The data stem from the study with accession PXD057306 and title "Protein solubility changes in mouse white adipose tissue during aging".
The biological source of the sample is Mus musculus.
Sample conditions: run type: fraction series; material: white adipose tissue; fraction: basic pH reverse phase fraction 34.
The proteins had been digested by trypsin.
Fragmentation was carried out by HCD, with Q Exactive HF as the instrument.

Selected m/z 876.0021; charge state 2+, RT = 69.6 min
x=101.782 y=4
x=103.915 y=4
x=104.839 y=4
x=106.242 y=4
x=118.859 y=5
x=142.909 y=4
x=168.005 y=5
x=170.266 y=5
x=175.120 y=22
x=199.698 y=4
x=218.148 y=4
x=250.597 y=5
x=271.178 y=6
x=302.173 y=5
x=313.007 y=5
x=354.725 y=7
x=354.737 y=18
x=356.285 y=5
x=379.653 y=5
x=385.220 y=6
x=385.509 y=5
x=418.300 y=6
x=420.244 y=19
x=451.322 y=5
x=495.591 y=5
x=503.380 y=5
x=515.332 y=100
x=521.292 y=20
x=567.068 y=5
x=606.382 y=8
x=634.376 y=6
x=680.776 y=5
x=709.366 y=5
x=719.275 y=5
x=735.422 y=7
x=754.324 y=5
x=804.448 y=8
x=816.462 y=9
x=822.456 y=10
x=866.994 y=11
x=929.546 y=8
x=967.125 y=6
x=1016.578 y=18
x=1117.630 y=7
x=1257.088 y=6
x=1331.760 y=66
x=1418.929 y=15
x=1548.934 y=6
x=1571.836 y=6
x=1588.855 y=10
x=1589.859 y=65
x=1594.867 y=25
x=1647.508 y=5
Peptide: [TMTpro]-DTITSIVSDLNIR - firm, 99%
PTMs: a TMTpro tag on the N-terminus
Molecular formula: C69[13C]7H132N18[15N]2O26
Bonds covered: 8 of 12
From protein: Collagen alpha-5(VI) chain (Col6a5, A6H584)
Protein's organism: Mus musculus
Annotation: {"y1": 175.120, "y4": 515.332, "y7": 816.462, "y8": 929.546, "y9": 1016.578, "y10": 1117.630, "y12": 1331.760, "b1": 420.244, "b2": 521.292, "b3": 634.376, "b4": 735.422, "b5": 822.456, "y2-NH3": 271.178, "y3-NH3": 385.220, "b5-H2O": 804.448, "a3": 606.382, "precursor-H2O²⁺": 866.994, "int ITS": 302.173}